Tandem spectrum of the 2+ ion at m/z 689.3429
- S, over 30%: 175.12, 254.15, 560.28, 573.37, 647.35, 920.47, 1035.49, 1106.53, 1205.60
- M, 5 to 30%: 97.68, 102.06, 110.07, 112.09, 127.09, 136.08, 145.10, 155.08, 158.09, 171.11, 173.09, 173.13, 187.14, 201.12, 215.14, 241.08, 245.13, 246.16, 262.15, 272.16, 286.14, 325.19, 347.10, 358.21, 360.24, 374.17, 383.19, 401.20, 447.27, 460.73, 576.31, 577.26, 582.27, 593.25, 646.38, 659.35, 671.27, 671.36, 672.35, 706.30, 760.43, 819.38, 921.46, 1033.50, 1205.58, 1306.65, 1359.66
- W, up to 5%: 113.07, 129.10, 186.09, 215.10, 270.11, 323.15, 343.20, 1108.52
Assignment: ATVADC[+57.0215]LAESGKR
Conf.: 0.99
Runners-up: none close
PTMs: carbamidomethylation on C6
Elemental formula: C55H96N18O21S
Calculated monoisotopic mass: 1376.6718 Da
Precursor mass error: -0.4 ppm
From protein: UDP-N-acetyl-D-mannosamine dehydrogenase (wecC, A0A7H8UAI8)
Location: 305-317
Organism: Enterobacter cloacae
Order taken from the database: G11-K12
Ions assigned: 1106.53: y10 | 1035.49: y9 | 175.12: y1 | 254.15: b3-H2O | 647.35: y6 | 920.47: y8 | 1205.60: y11 | 173.09: b2 | 760.43: y7 | 158.09: y1-NH3 | 447.27: y4 | 576.31: y5 | 272.16: b3 | 1306.65: y12 | 145.10: a2 | 401.20: internal-LAES | 155.08: b2-H2O | 201.12: internal-TV | 102.06: imm E | 171.11: internal-VA | 286.14: internal-VAD | 173.13: internal-TV-CO | 325.19: b4-H2O | 347.10: internal-ADC[+57.0215] | 460.73: y8++ | 112.09: imm R-NH3 | 360.24: y3 | 343.20: b4

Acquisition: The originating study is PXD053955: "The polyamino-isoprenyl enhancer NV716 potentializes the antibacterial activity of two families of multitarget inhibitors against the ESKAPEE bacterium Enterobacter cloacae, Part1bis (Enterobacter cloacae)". Taxon: Enterobacter cloacae. Experimental condition: strain: ATCC 23355; material: cell lysate; extract: streptavidin enrichment of click-labelled proteins. Cleavage enzyme: trypsin. The instrument was Q Exactive Plus. Fragments with a clear isotope pattern were recalculated as singly charged ions.